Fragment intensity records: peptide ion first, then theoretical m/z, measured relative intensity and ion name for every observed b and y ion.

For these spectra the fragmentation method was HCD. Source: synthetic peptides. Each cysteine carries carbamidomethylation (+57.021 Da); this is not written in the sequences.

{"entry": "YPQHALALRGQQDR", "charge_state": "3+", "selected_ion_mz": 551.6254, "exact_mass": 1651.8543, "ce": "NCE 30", "masses": [175.119,261.123,380.196,389.182,436.738,472.257,526.241,528.799,564.318,597.278,603.284,632.847,696.876,739.879,745.403], "heights": [0.16,0.08,0.02,0.04,0.02,0.10,0.02,0.17,0.52,0.02,0.02,1.00,0.65,0.06,0.31], "ion": ["y1","b2","y6²⁺","b3","y7²⁺","y8²⁺","b4","y9²⁺","y10²⁺","b5","y5","y11²⁺","y12²⁺","b13²⁺","y13²⁺"]}

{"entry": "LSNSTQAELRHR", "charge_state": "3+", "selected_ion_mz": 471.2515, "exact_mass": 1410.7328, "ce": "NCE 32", "masses": [175.119,201.123,291.185,312.178,391.225,455.254,505.778,549.294,606.316,649.832], "heights": [0.10,0.10,0.03,0.03,0.03,0.05,0.12,0.23,0.72,1.00], "ion": ["y1","b2","y4²⁺","y2","y6²⁺","y7²⁺","y8²⁺","y9²⁺","y10²⁺","y11²⁺"]}

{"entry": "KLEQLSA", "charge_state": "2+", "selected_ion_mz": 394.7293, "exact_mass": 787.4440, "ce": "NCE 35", "masses": [177.087,242.186,250.147,290.171,350.205,371.229,499.287,612.372], "heights": [1.00,0.15,0.05,0.01,0.08,0.12,0.43,0.20], "ion": ["y2","b2","b4²⁺","y3","b6²⁺","b3","b4","b5"]}

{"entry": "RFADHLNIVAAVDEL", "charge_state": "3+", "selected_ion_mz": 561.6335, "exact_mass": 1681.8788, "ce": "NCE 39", "masses": [132.102,314.154,370.696,427.717,484.259,490.241,533.793,569.312,604.830,627.300,740.384,854.427,967.511], "heights": [0.20,0.13,0.11,1.00,0.47,0.08,0.12,0.12,0.02,0.09,0.04,0.04,0.01], "ion": ["y1","b5²⁺","b6²⁺","b7²⁺","b8²⁺","b4","b9²⁺","b10²⁺","b11²⁺","b5","b6","b7","b8"]}

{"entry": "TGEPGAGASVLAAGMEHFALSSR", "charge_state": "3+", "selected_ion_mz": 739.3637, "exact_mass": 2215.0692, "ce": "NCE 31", "masses": [159.076,175.119,262.151,288.119,349.183,409.219,462.267,473.741,513.230,533.304,567.772,603.290,638.809,680.373,695.351,744.885,788.401,817.432,823.920,852.430,887.949,916.460,946.474,964.986,1077.515,1134.536,1205.573,1276.610,1389.694,1488.763,1575.795], "heights": [0.88,0.21,0.06,0.47,0.21,0.26,0.19,0.07,0.11,0.44,0.27,0.30,0.51,0.49,0.58,0.27,0.56,0.49,0.18,0.61,0.37,0.62,0.32,0.89,0.15,1.00,0.79,0.88,0.56,0.14,0.12], "ion": ["b2","y1","y2","b3","y3","y7²⁺","y4","y8²⁺","b6","y5","y10²⁺","y11²⁺","y12²⁺","y6","y13²⁺","y14²⁺","y15²⁺","y7","y16²⁺","y17²⁺","y18²⁺","y19²⁺","y8","y20²⁺","y9","y10","y11","y12","y13","y14","y15"]}

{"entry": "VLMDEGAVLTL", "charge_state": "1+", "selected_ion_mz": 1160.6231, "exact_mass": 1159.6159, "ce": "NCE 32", "masses": [213.160,233.150,344.200,459.227,645.291,716.328,815.397], "heights": [0.51,0.09,0.06,0.34,0.12,1.00,0.20], "ion": ["b2","y2","b3","b4","b6","b7","b8"]}

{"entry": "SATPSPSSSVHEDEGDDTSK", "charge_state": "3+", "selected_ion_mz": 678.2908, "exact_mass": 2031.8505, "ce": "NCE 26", "masses": [147.113,159.076,234.145,260.124,335.193,444.209,450.219,566.723,622.268,659.773,703.289,746.805,751.310,795.332,838.848,866.337,887.374,937.898,995.380,1132.439,1318.539,1589.656], "heights": [0.01,0.19,0.02,0.23,0.03,0.01,0.03,0.05,0.02,0.01,0.02,0.03,0.02,0.57,0.22,0.04,1.00,0.11,0.04,0.04,0.01,0.01], "ion": ["y1","b2","y2","b3","y3","b5","y4","y10²⁺","y6","y12²⁺","y13²⁺","y14²⁺","y7","y15²⁺","y16²⁺","y8","y17²⁺","y18²⁺","y9","y10","y12","y15"]}

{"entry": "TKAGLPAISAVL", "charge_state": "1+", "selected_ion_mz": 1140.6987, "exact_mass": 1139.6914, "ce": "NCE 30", "masses": [230.150,231.170,301.187,358.208,389.239,471.293,568.345,639.382,670.413,752.466,839.499,910.536,1009.604], "heights": [0.10,0.03,0.06,0.06,0.04,0.66,0.15,0.51,1.00,0.95,0.28,0.52,0.69], "ion": ["b2","y2","b3","b4","y4","b5","b6","b7","y7","b8","b9","b10","b11"]}

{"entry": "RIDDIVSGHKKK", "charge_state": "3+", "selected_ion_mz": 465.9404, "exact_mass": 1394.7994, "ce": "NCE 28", "masses": [147.113,270.192,270.684,275.208,299.195,307.169,342.711,356.703,385.219,392.245,400.219,403.303,448.787,497.259,500.246,540.362,561.307,563.814,597.383,613.330,620.356,625.354,684.415,712.399,783.484,799.431,856.452,993.511], "heights": [0.17,0.01,0.03,0.10,0.04,0.01,0.15,0.01,0.05,0.09,0.02,0.06,0.08,0.03,0.82,0.06,0.25,0.01,0.13,1.00,0.02,0.21,0.66,0.16,0.11,0.03,0.05,0.03], "ion": ["y1","b2","y4²⁺","y2","y5²⁺","b5²⁺","y6²⁺","b6²⁺","b3","y7²⁺","b7²⁺","y3","y8²⁺","b9²⁺","b4","y4","b10²⁺","y10²⁺","y5","b5","y11²⁺","b11²⁺","y6","b6","y7","b7","b8","b9"]}

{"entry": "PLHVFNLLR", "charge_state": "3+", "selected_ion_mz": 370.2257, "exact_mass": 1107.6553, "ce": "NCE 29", "masses": [174.605,175.119,201.147,224.139,288.203,297.674,348.203,354.695,401.287,447.271,449.767,506.309,515.330,594.340,662.398,708.383,761.467], "heights": [0.07,0.30,0.03,0.07,0.59,0.07,1.00,0.12,0.59,0.46,0.11,0.10,0.97,0.09,0.34,0.13,0.15], "ion": ["b3²⁺","y1","y3²⁺","b4²⁺","y2","b5²⁺","b3","b6²⁺","y3","b4","y7²⁺","y8²⁺","y4","b5","y5","b6","y6"]}